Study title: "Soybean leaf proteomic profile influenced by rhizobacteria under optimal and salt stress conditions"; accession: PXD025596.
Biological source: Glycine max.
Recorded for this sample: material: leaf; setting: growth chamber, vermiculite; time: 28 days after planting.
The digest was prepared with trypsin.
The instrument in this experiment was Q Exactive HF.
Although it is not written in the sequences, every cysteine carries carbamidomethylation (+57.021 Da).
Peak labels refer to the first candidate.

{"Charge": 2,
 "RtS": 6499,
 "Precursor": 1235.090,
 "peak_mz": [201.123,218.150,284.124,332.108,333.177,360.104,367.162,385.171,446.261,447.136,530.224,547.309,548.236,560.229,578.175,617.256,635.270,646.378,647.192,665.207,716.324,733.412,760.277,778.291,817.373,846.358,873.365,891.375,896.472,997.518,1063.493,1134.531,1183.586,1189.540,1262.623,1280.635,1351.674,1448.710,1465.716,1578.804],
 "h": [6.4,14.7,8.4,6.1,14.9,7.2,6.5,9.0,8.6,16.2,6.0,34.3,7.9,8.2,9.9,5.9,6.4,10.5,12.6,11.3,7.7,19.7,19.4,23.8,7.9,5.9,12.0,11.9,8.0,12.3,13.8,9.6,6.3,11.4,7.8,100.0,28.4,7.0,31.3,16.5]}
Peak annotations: y2 = 218.150; y3 = 333.177; y4 = 446.261; y5 = 547.309; y6 = 646.378; y7 = 733.412; y8 = 896.472; y9 = 997.518; y11 = 1183.586; y12 = 1280.635; y13 = 1351.674; y14 = 1465.716; y15 = 1578.804; b2 = 201.123; b7 = 778.291; b8 = 891.375; b11 = 1189.540; y12-H2O = 1262.623; b7-H2O = 760.277; b8-H2O = 873.365; int. PGE = 284.124; int. SDE = 332.108; int. DED = 360.104; int. PGET = 385.171; int. SDED = 447.136; int. PGETY = 548.236; int. PGETYS = 635.270
Proposed sequence: ISMSDEDLLNAPGETYSVTLDAK
Match confidence: confident
Mods: none; Molecular formula: C105H169N25O41S; Monoisotopic mass: 2468.1629 Da; Bond coverage: 15 of 22; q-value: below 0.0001; Measured neutral mass: 2468.165 Da; Stretches of unproven order: I1-S2, M3-D7, G13-E14, A22-K23